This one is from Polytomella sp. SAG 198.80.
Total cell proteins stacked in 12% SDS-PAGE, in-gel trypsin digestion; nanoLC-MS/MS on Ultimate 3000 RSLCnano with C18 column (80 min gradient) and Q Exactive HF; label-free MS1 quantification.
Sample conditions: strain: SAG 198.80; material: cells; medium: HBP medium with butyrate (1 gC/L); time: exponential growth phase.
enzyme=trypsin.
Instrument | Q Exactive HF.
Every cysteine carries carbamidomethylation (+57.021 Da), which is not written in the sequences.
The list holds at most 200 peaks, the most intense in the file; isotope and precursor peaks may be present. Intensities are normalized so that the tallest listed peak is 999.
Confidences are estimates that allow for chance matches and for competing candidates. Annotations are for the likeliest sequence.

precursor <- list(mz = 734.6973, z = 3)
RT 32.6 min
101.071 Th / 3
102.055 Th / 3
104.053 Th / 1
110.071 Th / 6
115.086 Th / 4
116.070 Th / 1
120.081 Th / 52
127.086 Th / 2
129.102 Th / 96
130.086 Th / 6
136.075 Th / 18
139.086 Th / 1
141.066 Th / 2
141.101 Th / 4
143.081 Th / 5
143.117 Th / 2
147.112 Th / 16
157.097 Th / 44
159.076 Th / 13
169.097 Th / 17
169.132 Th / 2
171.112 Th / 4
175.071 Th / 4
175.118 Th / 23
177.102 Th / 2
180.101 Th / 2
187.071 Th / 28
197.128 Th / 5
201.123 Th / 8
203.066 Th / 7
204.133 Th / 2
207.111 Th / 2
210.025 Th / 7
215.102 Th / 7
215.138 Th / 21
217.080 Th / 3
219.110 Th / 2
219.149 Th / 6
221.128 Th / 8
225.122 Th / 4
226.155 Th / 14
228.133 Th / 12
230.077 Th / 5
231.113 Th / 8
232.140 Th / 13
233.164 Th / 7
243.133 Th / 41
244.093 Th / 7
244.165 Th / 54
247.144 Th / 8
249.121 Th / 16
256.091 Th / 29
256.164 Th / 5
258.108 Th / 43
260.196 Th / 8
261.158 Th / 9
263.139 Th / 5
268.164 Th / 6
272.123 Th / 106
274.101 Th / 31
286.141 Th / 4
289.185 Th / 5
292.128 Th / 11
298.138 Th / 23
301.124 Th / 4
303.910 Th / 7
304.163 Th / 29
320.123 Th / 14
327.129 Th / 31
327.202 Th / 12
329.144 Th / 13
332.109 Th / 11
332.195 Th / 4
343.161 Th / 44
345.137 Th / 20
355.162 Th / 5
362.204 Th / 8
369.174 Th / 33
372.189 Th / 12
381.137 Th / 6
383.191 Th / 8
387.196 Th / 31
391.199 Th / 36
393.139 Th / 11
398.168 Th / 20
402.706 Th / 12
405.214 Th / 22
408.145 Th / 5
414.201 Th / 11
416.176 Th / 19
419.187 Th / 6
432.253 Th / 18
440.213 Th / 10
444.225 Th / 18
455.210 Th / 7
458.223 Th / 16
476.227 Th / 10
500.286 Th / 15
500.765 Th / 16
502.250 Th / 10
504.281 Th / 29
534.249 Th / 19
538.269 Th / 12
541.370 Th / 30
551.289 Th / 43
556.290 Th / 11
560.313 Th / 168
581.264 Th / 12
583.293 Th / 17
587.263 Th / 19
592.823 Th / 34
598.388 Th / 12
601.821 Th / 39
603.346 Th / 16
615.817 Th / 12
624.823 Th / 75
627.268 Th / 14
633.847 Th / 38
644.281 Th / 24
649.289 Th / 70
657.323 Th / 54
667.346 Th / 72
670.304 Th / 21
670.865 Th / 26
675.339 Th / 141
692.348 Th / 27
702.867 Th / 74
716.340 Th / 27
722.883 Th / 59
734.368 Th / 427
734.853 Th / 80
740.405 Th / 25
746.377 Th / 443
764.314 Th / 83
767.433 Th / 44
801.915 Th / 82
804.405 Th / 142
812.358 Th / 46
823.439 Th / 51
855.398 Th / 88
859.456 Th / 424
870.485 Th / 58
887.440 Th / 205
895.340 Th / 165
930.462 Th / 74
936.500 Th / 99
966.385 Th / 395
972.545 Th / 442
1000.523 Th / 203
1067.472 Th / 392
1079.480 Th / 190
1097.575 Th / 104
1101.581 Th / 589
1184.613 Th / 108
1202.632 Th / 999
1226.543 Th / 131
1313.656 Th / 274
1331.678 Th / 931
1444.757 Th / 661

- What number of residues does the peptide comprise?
  21 amino acid residues.

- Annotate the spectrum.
  175.118 y1 +R | 304.163 y2 +E | 432.253 y3 +K | 560.313 y4 +Q | 675.339 y5 +D | 746.377 y6 +A | 859.456 y7 +L | 972.545 y8 +L | 1101.581 y9 +E | 551.289 y9²⁺ | 1202.632 y10 +T | 601.821 y10²⁺ | 1331.678 y11 +E | 1444.757 y12 +L | 722.883 y12²⁺ | 801.915 y14²⁺ +SA | 930.462 y17²⁺ +AAD | 157.097 b2 +GV | 272.123 b3 +D | 343.161 b4 +A | 414.201 b5 +A | 657.323 y5-H2O | 1184.613 y10-H2O | 592.823 y10-H2O²⁺ | 1313.656 y11-H2O | 139.086 b2-H2O | 129.102 a2 | 115.086 int. AA-CO | 141.066 int. SA-H2O | 143.081 int. AA | 159.076 int. SA | 175.071 int. DS-CO | 187.071 int. DA | 203.066 int. DS | 215.102 int. VD | 215.138 int. LE-CO | 225.122 int. LE-H2O | 243.133 int. LE | 244.093 int. DQ | 256.091 int. ADS-H2O | 258.108 int. DAA | 274.101 int. ADS | 286.141 int. VDA | 329.144 int. DAAA | 345.137 int. AADS | 372.189 int. DQK | 101.071 Q immonium | 102.055 E immonium

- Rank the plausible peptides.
  GVDAAADSALETELLADQKER
How sure: 0.99

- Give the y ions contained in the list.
  y1, y2, y3, y4, y5, y6, y7, y8, y9, y10, y11, y12, y14 and y17.

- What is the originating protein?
  anthranilate synthase (PPAR00522_LOCUS17232, A0A7S0YMU6, Polytomella parva), residues 411 to 431.